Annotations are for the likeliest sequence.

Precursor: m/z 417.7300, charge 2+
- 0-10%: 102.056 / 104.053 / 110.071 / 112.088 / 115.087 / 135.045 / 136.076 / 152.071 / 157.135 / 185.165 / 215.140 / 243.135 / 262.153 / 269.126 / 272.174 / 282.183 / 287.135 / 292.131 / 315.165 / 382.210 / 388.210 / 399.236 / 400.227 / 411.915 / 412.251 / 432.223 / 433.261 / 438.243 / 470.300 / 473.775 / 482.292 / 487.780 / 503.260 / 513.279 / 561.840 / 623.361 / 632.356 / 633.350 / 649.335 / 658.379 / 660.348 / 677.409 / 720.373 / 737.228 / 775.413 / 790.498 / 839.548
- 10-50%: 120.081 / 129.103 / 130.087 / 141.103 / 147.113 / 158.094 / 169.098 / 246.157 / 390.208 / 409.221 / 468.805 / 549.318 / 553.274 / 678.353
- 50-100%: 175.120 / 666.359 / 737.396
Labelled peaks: imm(R-NH3) = 112.09; imm(Y) = 136.08; a2 = 141.10; y1-NH3 = 158.09; b2 = 169.10; y1 = 175.12; y2 = 262.15; b3 = 282.18; internal YQ = 292.13; y3 = 390.21; y4 = 553.27; y5-NH3 = 649.34; y5 = 666.36; y6-NH3 = 720.37; y6 = 737.40
Proposed peptide: PALYQSR (99%)
Modified residues: none
Precursor neutral mass: 833.445 Da
Residues the ladder does not order: none

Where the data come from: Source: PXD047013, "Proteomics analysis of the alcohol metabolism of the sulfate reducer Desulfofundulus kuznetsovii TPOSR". Sample source (organism): Desulfofundulus sp. TPOSR. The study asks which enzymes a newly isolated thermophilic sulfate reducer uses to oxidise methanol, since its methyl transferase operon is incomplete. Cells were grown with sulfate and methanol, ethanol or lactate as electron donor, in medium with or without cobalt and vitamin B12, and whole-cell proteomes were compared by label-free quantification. Cell pellets sonicated in Tris-HCl, reduced (DTT), denatured (urea), alkylated (acrylamide), protein aggregation capture on magnetic beads, trypsin digestion, C8 cleanup; nanoLC C18 50 min gradient, Orbitrap Exploris 480 MS/MS, label-free quantification. Digestion enzyme: trypsin. Mass spectrometer Orbitrap Exploris 480, fragmentation HCD.